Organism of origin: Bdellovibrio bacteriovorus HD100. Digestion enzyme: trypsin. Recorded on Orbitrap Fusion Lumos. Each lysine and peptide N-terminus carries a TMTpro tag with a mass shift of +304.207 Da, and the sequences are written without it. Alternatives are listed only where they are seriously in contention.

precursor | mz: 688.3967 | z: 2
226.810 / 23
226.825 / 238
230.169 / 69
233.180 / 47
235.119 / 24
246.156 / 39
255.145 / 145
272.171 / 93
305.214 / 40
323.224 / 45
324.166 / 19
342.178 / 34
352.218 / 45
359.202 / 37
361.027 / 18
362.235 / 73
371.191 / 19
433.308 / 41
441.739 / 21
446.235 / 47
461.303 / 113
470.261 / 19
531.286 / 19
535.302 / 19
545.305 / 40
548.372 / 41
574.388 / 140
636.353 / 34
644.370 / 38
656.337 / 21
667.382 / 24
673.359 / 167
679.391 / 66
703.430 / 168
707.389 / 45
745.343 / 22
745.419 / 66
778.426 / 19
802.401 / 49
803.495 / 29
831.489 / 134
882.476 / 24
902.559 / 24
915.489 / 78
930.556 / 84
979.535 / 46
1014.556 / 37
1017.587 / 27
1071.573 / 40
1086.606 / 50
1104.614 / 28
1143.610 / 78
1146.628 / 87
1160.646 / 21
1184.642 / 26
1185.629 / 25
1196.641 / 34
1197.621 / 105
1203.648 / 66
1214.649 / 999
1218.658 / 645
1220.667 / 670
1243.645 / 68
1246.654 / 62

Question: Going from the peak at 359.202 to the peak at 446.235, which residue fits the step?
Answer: The observed gap, 87.033, agrees with the residue mass of serine (S), 87.032.

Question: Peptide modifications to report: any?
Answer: No modification to report.

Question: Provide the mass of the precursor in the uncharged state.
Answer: The value is 1374.779 Da, the product of (m/z − 1.00728) and 2.

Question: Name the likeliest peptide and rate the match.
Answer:
1) GVLEQVSSPR - very high

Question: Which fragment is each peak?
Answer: 255.145 (y2-NH3+) | 272.171 (y2+) | 305.214 (whole tag) | 342.178 (y3-NH3+) | 359.202 (y3+) | 362.235 (b1+) | 371.191 (int(LEQ)) | 433.308 (a2+) | 446.235 (y4+) | 461.303 (b2+) | 470.261 (int(VLEQ)) | 545.305 (y5+) | 574.388 (b3+) | 656.337 (y6-NH3+) | 673.359 (y6+) | 679.391 (p-H2O++) | 703.430 (b4+) | 802.401 (y7+) | 803.495 (a5+) | 831.489 (b5+) | 902.559 (a6+) | 915.489 (y8+) | 930.556 (b6+) | 1014.556 (y9+) | 1017.587 (b7+) | 1086.606 (b8-H2O+) | 1104.614 (b8+) | 1184.642 (b9-NH3+)